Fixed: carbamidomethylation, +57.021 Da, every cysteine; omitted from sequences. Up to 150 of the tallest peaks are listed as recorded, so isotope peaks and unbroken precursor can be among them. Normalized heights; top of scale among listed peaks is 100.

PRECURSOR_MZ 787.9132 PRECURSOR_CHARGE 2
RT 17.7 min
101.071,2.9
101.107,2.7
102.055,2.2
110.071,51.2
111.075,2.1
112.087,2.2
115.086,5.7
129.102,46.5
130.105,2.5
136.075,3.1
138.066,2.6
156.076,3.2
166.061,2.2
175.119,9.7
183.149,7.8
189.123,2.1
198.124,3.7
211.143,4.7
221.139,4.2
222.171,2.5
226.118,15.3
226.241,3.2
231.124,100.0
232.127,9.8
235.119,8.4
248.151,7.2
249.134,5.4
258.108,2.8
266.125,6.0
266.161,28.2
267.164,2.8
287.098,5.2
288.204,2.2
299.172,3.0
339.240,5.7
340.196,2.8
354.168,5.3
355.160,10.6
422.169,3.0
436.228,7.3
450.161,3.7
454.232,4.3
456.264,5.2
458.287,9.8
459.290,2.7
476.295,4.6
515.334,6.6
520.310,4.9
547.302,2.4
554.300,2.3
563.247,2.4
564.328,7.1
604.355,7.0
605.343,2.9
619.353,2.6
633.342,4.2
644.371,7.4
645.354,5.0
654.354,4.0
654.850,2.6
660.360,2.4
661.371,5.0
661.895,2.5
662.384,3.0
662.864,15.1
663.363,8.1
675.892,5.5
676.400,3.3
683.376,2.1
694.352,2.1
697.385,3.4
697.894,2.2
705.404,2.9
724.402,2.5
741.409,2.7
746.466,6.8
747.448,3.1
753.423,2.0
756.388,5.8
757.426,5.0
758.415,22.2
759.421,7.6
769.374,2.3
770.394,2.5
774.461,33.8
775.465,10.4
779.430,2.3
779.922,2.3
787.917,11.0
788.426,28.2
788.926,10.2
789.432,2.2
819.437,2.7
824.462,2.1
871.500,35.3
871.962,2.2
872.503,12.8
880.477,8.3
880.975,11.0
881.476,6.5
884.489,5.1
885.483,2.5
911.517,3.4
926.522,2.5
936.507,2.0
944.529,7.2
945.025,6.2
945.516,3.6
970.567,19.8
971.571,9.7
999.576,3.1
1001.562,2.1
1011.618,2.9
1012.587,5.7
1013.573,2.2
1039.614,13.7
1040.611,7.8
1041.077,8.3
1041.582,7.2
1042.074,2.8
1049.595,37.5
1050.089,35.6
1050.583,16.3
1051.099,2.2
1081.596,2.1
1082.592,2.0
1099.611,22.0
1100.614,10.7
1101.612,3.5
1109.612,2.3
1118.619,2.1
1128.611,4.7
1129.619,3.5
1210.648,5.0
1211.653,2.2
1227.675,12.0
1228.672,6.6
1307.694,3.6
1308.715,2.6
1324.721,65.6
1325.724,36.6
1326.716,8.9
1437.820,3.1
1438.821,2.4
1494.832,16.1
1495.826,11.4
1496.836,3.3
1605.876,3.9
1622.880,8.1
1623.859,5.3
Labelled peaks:
y2 +GL	189.123
y9	756.388
y10 +K	884.489
y11 +K	1012.587
b4	287.098
b5 +Y	450.161
b6 +L	563.247
b8 +KK	819.437
a5	422.169
p^2	787.917
immonium K	101.107
immonium E	102.055
immonium Y	136.075
Peptide call: GGGDYLKKPGGVGEAGL (prob. 0.90)
Modified residues: none
Chemical formula: C69H111N19O23
Theoretical neutral mass: 1573.8100 Da
Mass error: +1.2 ppm
Intensity explained: 4%
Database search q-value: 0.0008
Measured neutral mass: 1573.812 Da
Order not shown by the fragments: G1-D4, P9-A15, G16-L17

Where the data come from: The protein sample was treated with trypsin for digestion. The instrument was Orbitrap Exploris 480.